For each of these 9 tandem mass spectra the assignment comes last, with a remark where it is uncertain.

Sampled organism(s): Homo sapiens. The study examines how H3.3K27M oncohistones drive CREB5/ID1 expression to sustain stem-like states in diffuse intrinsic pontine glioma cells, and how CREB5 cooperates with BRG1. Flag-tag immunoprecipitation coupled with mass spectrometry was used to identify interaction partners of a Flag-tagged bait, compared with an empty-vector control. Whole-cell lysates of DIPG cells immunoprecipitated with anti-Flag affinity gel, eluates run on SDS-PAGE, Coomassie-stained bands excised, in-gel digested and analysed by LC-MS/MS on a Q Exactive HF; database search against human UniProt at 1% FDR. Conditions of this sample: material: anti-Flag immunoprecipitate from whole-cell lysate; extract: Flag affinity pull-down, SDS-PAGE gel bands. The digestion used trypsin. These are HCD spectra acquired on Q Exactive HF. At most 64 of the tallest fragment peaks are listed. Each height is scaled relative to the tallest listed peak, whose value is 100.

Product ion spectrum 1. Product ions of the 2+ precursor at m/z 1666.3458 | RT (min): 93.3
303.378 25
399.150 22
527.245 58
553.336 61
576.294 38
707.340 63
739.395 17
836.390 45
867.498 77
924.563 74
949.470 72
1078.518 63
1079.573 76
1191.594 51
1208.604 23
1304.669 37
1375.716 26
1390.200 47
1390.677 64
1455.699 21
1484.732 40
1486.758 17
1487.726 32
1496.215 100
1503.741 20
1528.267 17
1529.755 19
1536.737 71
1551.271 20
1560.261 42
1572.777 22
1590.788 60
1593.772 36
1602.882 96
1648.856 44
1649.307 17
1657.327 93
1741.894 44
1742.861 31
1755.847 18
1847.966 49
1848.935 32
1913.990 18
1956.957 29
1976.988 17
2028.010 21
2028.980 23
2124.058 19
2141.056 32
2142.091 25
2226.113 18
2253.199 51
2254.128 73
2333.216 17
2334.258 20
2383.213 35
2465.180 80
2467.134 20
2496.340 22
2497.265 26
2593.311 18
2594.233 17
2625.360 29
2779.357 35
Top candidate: IVKPN[Deamidated]GEKPDEFESGISQALLELEMNSDLK
Confidence in the match: firm
Other possibilities: nothing close
Protein: Small ribosomal subunit protein eS7 (RPS7, P62081)
Interpreted peaks: {"int(PN[Deamidated]GE)": 399.15, "int(PN[Deamidated]GEK)": 527.25, "b5": 553.34, "y5": 576.29, "y6": 707.34, "b7": 739.40, "y7": 836.39, "b8": 867.50, "y8": 949.47, "y9": 1078.52, "b10": 1079.57, "y10": 1191.59, "b11": 1208.60, "y11": 1304.67, "y12": 1375.72, "b13": 1484.73, "y13-NH3": 1486.76, "y27-NH3 2+": 1487.73, "y27 2+": 1496.22, "b28 2+": 1536.74, "y28-H2O 2+": 1551.27, "y28 2+": 1560.26, "y14-H2O": 1572.78, "y14": 1590.79, "precursor-H2O 2+": 1657.33, "b16": 1741.89, "y17": 1847.97, "b18": 1956.96, "y18": 1976.99, "b19": 2028.01, "y19": 2124.06, "b20": 2141.06, "b21": 2254.13, "b22": 2383.21, "y22": 2465.18, "y23": 2593.31, "b24": 2625.36, "y25": 2779.36}

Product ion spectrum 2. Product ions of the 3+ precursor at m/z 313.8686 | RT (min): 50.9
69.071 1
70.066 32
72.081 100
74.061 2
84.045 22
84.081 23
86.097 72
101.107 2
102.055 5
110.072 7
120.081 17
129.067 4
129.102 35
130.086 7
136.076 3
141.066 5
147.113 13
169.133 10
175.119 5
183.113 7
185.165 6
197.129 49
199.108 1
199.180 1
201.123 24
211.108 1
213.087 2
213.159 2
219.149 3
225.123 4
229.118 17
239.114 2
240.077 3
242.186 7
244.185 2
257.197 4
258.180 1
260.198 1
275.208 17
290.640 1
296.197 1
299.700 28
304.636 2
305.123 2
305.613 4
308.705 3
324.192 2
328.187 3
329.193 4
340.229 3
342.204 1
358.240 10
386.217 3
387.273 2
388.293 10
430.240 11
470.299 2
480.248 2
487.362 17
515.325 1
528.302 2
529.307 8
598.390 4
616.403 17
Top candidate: [Glu->pyro-Glu]-ELVEVIKK
Confidence in the match: fair
Other possibilities: nothing close
Interpreted peaks: {"V immonium": 72.08, "y1 2+": 74.06, "a1": 84.05, "K-NH3 immonium": 84.08, "L/I immonium": 86.10, "K immonium": 101.11, "E immonium": 102.06, "y1-H2O": 129.10, "y1-NH3": 130.09, "y1": 147.11, "int(LV-CO)": 185.17, "a2": 197.13, "int(VE-CO)": 201.12, "int(VE-H2O)": 211.11, "int(LV)": 213.16, "b2": 225.12, "int(VE)": 229.12, "int(IK)": 242.19, "y4 2+": 244.19, "y2-H2O": 257.20, "y2-NH3": 258.18, "y2": 275.21, "a3": 296.20, "y5-H2O 2+": 299.70, "y5 2+": 308.71, "b3": 324.19, "int(VEV)": 328.19, "int(LVE)": 342.20, "y6 2+": 358.24, "y3": 388.29, "precursor 2+": 470.30, "y4": 487.36, "y5-H2O": 598.39, "y5": 616.40}

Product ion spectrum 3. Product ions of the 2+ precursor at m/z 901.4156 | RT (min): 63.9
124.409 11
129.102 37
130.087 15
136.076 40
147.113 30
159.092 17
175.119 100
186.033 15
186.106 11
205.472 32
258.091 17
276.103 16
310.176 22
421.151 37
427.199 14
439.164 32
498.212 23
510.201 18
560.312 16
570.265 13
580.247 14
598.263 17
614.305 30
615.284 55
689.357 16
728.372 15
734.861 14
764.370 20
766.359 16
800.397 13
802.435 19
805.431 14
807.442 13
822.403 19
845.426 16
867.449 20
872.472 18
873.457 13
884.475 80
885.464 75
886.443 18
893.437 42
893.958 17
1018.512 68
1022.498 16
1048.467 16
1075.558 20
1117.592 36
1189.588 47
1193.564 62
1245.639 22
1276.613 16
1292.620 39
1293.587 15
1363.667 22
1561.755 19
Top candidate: C[Propionamide]TYAVGNHDFIEAYK
Confidence in the match: fair
Other possibilities: nothing close
Interpreted peaks: {"y1-H2O": 129.10, "y1-NH3": 130.09, "Y immonium": 136.08, "y1": 147.11, "b2-H2O": 258.09, "b2": 276.10, "y2": 310.18, "b3-H2O": 421.15, "b3": 439.16, "b4": 510.20, "y8": 1022.50, "y10": 1193.56, "y11": 1292.62, "y12": 1363.67}

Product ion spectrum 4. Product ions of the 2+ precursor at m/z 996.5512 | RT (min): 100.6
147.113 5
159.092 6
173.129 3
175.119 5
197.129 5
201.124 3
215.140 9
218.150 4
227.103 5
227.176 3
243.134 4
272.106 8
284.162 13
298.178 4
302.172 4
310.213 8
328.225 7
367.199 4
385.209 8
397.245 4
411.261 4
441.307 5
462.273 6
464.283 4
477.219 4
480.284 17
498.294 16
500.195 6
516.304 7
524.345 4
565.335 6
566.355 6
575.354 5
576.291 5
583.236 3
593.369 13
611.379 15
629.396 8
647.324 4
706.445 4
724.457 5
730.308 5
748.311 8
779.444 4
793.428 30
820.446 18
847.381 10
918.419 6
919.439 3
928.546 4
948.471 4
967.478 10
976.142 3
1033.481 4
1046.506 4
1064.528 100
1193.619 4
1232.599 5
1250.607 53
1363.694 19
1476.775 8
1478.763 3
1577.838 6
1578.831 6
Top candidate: LSTLTLLWPC[Propionamide]PMTFVAK
Confidence in the match: good
Other possibilities: nothing close
Protein: ATP-dependent RNA helicase DHX30 (DHX30, Q7L2E3)
Interpreted peaks: {"y1": 147.11, "W immonium": 159.09, "a2": 173.13, "int(TL-H2O)": 197.13, "b2": 201.12, "int(TL)": 215.14, "y2": 218.15, "int(LL)": 227.18, "int(PC[Propionamide])": 272.11, "b3-H2O": 284.16, "b3": 302.17, "int(LTL-H2O)": 310.21, "int(LTL)": 328.23, "b4-H2O": 397.25, "int(LTLL)": 441.31, "y4": 464.28, "int(PMTF)": 477.22, "b5-H2O": 498.29, "b5": 516.30, "y5": 565.34, "b6-H2O": 611.38, "int(PMTFVA)": 647.32, "b7-H2O": 724.46, "y7": 793.43, "b8": 928.55, "y8": 967.48, "y9": 1064.53, "y10-H2O": 1232.60, "y10": 1250.61, "y11": 1363.69, "y12": 1476.78, "y13": 1577.84, "y13 isotope": 1578.83}

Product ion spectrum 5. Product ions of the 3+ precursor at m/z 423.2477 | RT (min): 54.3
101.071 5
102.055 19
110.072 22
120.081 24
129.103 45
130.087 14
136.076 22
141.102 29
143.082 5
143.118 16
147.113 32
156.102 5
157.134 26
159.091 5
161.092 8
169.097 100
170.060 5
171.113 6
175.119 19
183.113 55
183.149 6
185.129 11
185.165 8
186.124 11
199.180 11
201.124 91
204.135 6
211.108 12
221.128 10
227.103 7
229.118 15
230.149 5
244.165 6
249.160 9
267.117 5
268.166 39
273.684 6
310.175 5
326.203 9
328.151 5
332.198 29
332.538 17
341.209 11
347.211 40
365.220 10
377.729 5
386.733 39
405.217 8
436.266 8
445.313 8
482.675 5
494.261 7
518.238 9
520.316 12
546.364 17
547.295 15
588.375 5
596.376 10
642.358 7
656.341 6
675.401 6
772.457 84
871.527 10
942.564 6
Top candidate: EVPAVPETLK[Carbamidomethyl]K
Confidence in the match: fair
Other possibilities: nothing close
Interpreted peaks: {"a1": 102.06, "y1-H2O": 129.10, "y1-NH3": 130.09, "y1": 147.11, "a2": 201.12, "b2-H2O": 211.11, "b2": 229.12, "int(VPA)": 268.17, "y4 2+": 273.68, "int(PET)": 328.15, "y9 3+": 347.21, "int(PAVP)": 365.22, "y6-H2O 2+": 377.73, "y6 2+": 386.73, "y7 2+": 436.27, "y3": 445.31, "int(PAVPE)": 494.26, "y9 2+": 520.32, "y4": 546.36, "y5": 675.40, "y6": 772.46, "y7": 871.53, "y8": 942.56}

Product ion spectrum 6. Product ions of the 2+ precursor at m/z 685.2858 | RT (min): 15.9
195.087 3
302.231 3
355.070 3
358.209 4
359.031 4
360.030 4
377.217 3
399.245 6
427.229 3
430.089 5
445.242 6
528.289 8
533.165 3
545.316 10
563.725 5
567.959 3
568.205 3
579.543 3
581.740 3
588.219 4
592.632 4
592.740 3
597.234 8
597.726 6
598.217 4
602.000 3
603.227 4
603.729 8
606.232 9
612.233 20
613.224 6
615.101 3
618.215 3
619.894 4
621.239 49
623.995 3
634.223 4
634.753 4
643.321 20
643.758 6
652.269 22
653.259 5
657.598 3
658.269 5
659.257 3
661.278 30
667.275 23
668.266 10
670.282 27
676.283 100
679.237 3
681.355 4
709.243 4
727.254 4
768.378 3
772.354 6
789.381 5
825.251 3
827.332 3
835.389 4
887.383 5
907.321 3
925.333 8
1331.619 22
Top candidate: KRNEDEDSPNK and a calcium ion in place of two protons (+37.947 Da), position not fixed by the fragments
Confidence in the match: good
Other possibilities: nothing close
Protein: Large ribosomal subunit protein eL31 (RPL31, P62899)
Interpreted peaks: {"y3": 358.21, "b3": 399.25, "y4-H2O": 427.23, "y4": 445.24, "b4": 528.29, "y5": 598.22, "b10-H2O 2+": 603.23, "b10-NH3 2+": 603.73, "b10 2+": 612.23, "y10 2+": 621.24, "b5": 643.32, "precursor-H2O 2+": 676.28, "y6-H2O": 709.24, "y6": 727.25, "b6": 772.35, "y7-NH3": 825.25, "b7-H2O": 907.32, "b7": 925.33}

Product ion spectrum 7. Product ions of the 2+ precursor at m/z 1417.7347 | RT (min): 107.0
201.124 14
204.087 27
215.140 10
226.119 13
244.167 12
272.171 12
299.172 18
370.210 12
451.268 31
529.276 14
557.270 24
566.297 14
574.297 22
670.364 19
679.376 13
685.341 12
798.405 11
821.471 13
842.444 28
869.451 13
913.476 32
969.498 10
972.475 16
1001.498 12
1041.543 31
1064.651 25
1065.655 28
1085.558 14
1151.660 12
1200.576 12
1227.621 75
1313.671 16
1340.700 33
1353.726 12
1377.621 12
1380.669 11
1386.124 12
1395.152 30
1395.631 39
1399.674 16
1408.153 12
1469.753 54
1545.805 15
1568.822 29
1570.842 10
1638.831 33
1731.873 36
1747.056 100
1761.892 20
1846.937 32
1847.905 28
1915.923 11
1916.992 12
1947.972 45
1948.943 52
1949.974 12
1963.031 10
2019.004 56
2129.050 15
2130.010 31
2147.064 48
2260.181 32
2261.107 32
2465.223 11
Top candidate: ALNAGFIQATDYVEIWQAYLDYLR via the M+1 peak
Confidence in the match: good
Other possibilities: nothing close
Protein: Spliceosome associated factor 3, U4/U6 recycling protein (SART3, Q15020)
Interpreted peaks: {"b3": 299.17, "b4": 370.21, "y3": 451.27, "b6-NH3": 557.27, "y4": 566.30, "b6": 574.30, "b7-NH3": 670.36, "y5": 679.38, "b8-NH3": 798.41, "y6": 842.44, "b9-NH3": 869.45, "y7": 913.48, "b10-H2O": 969.50, "y16-NH3 2+": 1001.50, "y8": 1041.54, "y9": 1227.62, "y10": 1340.70, "y11": 1469.75, "y12": 1568.82, "y13": 1731.87, "y14": 1846.94, "y15": 1947.97, "y16": 2019.00, "y17-H2O": 2129.05, "y17-NH3": 2130.01, "y17": 2147.06}

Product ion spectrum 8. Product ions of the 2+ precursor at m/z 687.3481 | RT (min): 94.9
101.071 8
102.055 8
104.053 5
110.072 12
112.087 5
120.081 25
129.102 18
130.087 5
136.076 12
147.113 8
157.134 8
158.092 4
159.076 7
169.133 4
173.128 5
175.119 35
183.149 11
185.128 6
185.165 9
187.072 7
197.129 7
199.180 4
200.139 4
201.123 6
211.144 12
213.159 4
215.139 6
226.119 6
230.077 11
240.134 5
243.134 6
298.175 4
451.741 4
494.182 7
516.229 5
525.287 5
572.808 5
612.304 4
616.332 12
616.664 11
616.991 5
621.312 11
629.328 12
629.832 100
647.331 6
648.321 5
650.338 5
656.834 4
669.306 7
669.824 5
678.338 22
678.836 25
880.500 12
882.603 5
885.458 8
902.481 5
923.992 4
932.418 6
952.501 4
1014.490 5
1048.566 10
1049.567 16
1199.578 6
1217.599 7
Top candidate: no confident match

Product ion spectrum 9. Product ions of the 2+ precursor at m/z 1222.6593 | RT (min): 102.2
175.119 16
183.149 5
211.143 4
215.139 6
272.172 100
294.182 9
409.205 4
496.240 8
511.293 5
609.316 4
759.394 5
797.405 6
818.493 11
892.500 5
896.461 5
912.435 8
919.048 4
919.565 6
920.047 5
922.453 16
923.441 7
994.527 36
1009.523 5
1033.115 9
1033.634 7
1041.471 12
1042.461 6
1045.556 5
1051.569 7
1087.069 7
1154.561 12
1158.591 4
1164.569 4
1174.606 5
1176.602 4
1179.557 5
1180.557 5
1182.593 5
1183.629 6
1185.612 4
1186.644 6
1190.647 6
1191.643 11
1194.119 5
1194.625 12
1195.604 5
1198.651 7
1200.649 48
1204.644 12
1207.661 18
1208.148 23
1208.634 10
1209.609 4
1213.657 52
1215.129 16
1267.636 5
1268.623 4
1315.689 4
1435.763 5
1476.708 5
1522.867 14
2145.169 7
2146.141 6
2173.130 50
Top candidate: TLLEGSGLESIISIIHSSLAEPR + a sodium ion in place of a proton (+21.982 Da) (site open)
Confidence in the match: tentative
Other possibilities: nothing close
Interpreted peaks: {"y1": 175.12, "b2": 215.14, "y2": 272.17, "y7": 759.39, "y8": 896.46, "b9": 922.45, "y9": 1009.52, "b21 2+": 1087.07, "y11-H2O": 1191.64, "precursor-H2O 2+": 1213.66, "b14": 1435.76, "y14": 1522.87, "b21": 2173.13}